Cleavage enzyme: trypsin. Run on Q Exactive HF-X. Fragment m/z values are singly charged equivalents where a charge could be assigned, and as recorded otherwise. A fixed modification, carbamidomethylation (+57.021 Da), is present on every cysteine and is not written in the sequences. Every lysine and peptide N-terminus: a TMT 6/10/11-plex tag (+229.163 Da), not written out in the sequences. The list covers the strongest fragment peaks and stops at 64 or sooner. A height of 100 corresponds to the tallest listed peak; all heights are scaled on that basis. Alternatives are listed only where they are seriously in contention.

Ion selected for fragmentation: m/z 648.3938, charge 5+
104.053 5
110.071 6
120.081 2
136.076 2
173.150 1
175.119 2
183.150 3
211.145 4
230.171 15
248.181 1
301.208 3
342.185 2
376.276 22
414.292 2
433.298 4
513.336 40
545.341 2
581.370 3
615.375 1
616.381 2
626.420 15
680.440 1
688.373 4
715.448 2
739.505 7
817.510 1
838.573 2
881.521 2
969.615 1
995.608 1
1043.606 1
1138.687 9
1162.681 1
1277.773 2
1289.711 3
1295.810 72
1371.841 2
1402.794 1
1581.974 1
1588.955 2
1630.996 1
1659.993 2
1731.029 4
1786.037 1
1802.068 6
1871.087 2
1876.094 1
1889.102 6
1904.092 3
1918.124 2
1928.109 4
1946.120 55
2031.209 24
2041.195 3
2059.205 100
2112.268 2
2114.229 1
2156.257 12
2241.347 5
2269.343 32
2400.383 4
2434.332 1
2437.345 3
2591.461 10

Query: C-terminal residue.
Lysine, i.e. K.

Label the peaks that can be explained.
  104.053 M immonium
  110.071 H immonium
  183.150 int. LP-CO
  211.145 int. LP
  230.171 intact tag
  342.185 int. PLM
  376.276 y1
  513.336 y2
  626.420 y3
  688.373 b4
  739.505 y4
  838.573 y5
  969.615 y6
  1588.955 b8
  1659.993 b9
  1731.029 b10
  1802.068 b11
  1871.087 b12-H2O
  1889.102 b12
  1918.124 a13
  1928.109 b13-H2O
  1946.120 b13
  2031.209 a14
  2041.195 b14-H2O
  2059.205 b14
  2156.257 b15
  2241.347 a16
  2269.343 b16
  2400.383 b17

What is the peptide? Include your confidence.
TLEDGKKEAAASGLPLMVIIHK
Estimated confidence: 99%
Competing matches: nothing close

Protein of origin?
Thioredoxin domain-containing protein 12 (TXNDC12, O95881), residues 42 to 63.